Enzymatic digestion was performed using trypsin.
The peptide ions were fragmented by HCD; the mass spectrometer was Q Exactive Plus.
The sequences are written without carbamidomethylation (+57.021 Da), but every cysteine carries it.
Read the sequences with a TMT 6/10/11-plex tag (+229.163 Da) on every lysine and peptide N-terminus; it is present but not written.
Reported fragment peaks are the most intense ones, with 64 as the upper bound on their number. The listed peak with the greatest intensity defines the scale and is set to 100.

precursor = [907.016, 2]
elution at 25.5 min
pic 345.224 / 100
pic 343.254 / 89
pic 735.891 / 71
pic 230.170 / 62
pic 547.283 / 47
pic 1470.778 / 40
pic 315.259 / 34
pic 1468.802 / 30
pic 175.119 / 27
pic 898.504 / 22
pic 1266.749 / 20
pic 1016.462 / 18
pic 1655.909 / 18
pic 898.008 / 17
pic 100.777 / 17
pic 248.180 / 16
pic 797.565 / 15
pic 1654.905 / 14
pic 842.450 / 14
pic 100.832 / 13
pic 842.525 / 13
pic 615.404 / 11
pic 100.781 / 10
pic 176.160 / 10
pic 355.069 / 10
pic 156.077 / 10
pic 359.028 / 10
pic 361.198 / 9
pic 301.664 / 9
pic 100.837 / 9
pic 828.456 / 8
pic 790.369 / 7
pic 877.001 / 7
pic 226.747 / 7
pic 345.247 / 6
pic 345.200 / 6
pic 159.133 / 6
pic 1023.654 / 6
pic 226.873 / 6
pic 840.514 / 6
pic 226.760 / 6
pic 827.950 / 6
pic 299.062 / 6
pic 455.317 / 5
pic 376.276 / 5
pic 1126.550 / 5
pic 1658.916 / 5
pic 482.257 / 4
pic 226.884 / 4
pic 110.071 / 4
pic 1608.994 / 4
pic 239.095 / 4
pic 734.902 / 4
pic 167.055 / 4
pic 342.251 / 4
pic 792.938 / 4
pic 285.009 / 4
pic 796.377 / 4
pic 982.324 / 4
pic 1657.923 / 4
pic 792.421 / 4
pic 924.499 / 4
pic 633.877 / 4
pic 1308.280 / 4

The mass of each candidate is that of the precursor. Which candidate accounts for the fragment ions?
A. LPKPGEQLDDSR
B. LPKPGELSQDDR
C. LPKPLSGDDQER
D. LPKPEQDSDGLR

Pick D, LPKPEQDSDGLR. Looking at matched b and y ions, we get 6 for A, 6 for B, 6 for C and 14 for D.

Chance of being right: 98%
Peak identities: y1 = 175.119; y3 = 345.224; y5 = 547.283; y7 = 790.369; y9 = 1016.462; y11 = 1470.778; y11++ = 735.891; b1 = 343.254; b3 = 797.565; b5 = 1023.654; b7 = 1266.749; b7++ = 633.877; b9 = 1468.802; b9++ = 734.902; a1 = 315.259; precursor-H2O++ = 898.008; precursor-NH3++ = 898.504; internal-PK = 455.317; internal-PKPEQD = 924.499; intact tag = 230.170